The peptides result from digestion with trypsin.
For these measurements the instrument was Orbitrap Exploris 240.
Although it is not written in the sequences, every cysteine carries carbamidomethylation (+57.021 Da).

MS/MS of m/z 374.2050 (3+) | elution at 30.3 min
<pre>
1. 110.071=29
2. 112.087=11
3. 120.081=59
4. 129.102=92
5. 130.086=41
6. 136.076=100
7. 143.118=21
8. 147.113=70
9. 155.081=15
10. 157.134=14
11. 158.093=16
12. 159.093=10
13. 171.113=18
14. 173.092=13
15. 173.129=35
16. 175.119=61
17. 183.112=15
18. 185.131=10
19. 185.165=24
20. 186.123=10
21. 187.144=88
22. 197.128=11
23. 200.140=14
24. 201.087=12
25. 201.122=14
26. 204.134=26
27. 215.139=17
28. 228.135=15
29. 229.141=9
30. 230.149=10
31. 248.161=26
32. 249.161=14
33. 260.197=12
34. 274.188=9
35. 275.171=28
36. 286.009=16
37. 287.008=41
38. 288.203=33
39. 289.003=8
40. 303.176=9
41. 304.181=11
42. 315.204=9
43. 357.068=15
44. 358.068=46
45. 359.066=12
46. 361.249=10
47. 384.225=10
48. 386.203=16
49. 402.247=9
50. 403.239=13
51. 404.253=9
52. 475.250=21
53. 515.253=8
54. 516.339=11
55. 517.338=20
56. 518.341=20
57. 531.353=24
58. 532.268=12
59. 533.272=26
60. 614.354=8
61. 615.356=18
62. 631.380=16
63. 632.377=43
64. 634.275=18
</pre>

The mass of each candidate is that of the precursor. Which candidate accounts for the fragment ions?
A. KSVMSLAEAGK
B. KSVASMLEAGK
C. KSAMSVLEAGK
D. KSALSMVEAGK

The peptide is KSVMSLAEAGK (A). The b and y ions that match come to 6 for A, 4 for B, 3 for C and 3 for D.

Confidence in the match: 99%
Fragment assignments: y1-H2O+ at 129.102 | y1+ at 147.113 | y1-NH3+ at 130.086 | y3+ at 275.171 | y2+ at 204.134 | b5+ at 533.272 | y5+ at 475.250 | y4-H2O+ at 386.203 | y2-H2O+ at 186.123 | b3+ at 315.204